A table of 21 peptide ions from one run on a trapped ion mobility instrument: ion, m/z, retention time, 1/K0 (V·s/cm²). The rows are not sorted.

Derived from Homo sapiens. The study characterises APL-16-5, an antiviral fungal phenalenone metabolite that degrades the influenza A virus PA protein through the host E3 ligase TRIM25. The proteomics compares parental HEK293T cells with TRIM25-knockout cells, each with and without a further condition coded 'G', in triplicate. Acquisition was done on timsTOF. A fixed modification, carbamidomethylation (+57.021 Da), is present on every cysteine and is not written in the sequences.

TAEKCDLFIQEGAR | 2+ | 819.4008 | 28.1 min | 1.062
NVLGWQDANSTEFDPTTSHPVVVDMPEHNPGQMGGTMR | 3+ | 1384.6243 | 60.7 min | 1.287
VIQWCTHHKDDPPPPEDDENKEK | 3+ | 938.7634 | 11.6 min | 1.037
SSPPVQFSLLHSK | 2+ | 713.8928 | 42.6 min | 1.032
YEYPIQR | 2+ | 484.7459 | 22.1 min | 0.840
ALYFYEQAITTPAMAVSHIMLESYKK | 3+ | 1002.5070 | 83.2 min | 1.119
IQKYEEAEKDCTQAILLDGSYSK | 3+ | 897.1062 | 37.2 min | 1.014
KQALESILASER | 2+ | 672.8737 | 34.0 min | 0.983
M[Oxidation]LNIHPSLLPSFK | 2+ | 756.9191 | 57.2 min | 1.072
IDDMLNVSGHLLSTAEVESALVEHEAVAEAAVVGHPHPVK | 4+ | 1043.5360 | 84.1 min | 1.274
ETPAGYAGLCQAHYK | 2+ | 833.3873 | 24.9 min | 1.137
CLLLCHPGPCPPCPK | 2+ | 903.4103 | 34.7 min | 1.133
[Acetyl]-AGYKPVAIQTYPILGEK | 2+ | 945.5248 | 63.1 min | 1.213
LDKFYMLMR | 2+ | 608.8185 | 48.4 min | 0.957
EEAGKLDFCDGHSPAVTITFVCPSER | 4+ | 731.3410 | 56.9 min | 1.005
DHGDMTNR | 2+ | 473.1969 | 4.7 min | 0.805
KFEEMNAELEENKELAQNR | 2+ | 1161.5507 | 30.2 min | 1.259
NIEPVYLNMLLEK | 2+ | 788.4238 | 78.9 min | 1.031
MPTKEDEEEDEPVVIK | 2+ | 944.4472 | 25.9 min | 1.129
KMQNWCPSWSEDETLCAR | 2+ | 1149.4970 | 45.4 min | 1.232
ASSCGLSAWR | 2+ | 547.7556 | 27.0 min | 0.858